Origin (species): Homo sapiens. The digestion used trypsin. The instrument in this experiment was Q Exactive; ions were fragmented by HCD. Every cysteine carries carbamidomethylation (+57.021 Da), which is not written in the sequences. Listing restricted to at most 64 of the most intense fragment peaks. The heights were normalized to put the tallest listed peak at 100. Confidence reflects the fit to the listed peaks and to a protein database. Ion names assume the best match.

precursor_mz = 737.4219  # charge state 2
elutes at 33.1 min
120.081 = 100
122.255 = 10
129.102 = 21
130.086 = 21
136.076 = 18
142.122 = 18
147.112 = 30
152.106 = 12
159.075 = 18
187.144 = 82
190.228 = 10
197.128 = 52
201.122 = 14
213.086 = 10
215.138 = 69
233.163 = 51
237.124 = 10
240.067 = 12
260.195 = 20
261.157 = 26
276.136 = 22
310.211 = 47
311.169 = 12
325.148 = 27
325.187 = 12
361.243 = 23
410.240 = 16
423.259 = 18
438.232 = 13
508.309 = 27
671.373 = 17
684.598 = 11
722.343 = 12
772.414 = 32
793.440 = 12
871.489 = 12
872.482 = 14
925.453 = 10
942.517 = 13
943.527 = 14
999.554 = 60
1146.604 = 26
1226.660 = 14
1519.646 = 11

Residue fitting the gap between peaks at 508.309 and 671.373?
Measured gap 163.064 versus residue mass 163.063: a match to tyrosine (Y).

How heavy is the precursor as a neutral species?
In daltons, 1472.829, from (m/z − 1.00728) × 2.

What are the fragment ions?
120.081: immonium F, 129.102: y1-H2O, 130.086: y1-NH3, 136.076: immonium Y, 147.112: y1, 187.144: a2, 197.128: b2-H2O, 201.122: internal-VT, 215.138: b2, 233.163: internal-IF-CO, 260.195: y2, 261.157: internal-IF, 276.136: internal-FGA, 310.211: b3-H2O, 361.243: y3, 508.309: y4, 671.373: y5, 772.414: y6, 871.489: y7, 942.517: y8, 943.527: y8 iso1, 999.554: y9, 1146.604: y10

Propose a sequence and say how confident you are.
LTIFGAVTYFTIK
Est. probability: 0.99
Other contenders: none

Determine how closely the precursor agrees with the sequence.
That is an error of +0.9 ppm, since the calculated m/z is 737.4212.

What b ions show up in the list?
b2.

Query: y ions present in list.
y1, y2, y3, y4, y5, y6, y7, y8, y9 and y10.

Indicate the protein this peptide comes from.
Outer mitochondrial transmembrane helix translocase (ATAD1, Q8NBU5), residues 23 to 35.